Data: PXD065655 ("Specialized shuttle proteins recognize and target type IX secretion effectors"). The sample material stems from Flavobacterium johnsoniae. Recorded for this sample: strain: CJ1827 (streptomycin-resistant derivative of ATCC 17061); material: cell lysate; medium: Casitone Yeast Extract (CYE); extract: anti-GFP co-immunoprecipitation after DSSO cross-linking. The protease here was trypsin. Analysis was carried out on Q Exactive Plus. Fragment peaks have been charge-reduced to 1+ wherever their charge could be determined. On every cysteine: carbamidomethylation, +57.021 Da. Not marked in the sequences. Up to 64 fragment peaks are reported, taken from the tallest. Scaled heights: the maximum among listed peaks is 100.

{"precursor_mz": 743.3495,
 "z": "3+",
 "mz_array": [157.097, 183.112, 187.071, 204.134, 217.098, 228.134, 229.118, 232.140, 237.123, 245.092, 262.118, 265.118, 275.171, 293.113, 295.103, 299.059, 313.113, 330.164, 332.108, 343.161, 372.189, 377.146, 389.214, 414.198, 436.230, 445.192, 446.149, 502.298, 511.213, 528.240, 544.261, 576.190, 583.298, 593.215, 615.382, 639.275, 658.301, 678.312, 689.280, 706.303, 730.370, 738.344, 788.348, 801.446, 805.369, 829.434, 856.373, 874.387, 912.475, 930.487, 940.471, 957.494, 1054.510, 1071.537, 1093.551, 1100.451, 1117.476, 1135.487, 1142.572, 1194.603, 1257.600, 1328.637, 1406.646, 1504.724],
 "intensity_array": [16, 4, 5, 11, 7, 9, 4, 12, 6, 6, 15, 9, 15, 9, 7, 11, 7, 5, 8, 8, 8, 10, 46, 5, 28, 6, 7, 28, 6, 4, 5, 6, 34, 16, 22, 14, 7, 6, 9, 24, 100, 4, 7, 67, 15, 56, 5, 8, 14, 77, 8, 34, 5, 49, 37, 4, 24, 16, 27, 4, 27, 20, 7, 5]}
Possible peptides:
1. FNDTDIVS(+27.99)NTYEADLINAGK: likely, 80%
2. FNDTDIVSNT(+27.99)YEADLINAGK: long shot, 5%
3. something else: long shot, 15%
Observed mass: 2227.027 Da
Identified fragments (top candidate): 204.134: y2; 275.171: y3; 389.214: y4; 502.298: y5; 615.382: y6; 801.446: y8; 930.487: y9; 1093.551: y10; 1194.603: y11; 262.118: b2; 377.146: b3; 593.215: b5; 706.303: b6; 805.369: b7; 1135.487: b10; 372.189: y4-NH3; 912.475: y9-H2O; 1406.646: y13-NH3; 1504.724: y14-H2O; 245.092: b2-NH3; 576.190: b5-NH3; 689.280: b6-NH3; 788.348: b7-NH3; 1117.476: b10-H2O; 678.312: a6; 187.071: int. AD; 228.134: int. IN; 229.118: int. DI; 237.123: int. TY-CO; 265.118: int. TY; 293.113: int. YE; 330.164: int. TDI; 332.108: int. DTD; 445.192: int. DTDI; 446.149: int. NDTD